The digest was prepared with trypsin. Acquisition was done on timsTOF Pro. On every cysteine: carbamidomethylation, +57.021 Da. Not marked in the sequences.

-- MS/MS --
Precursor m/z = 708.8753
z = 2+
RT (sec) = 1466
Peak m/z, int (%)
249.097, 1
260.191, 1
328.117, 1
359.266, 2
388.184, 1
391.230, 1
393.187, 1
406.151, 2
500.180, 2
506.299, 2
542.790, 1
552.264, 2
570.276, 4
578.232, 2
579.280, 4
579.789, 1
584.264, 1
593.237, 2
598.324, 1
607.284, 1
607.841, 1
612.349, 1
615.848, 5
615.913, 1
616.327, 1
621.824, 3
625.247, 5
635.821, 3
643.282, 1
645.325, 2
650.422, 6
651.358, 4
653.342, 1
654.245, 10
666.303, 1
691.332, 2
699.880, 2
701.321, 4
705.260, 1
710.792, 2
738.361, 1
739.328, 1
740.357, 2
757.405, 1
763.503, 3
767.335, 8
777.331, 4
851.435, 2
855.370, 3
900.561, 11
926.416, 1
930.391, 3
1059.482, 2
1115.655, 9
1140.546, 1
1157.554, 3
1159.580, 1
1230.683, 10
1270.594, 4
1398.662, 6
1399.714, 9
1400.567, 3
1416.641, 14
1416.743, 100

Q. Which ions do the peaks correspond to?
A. y3 (359.266); y5 (650.422); y6 (763.503); y7 (900.561); y9 (1115.655); y10 (1230.683); y10++ (615.848); y11++ (651.358); b6 (654.245); b7 (767.335); b8 (930.391); b10 (1157.554); b10++ (579.280); b11++ (635.821); y8-NH3++ (506.299); b10-H2O++ (570.276); p (1416.743); internal YKV (391.230)

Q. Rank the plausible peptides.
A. DADSQHIYKVLK
How sure: confident, 99%

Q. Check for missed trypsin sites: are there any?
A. Yes, 1; the enzyme did not cut after K9.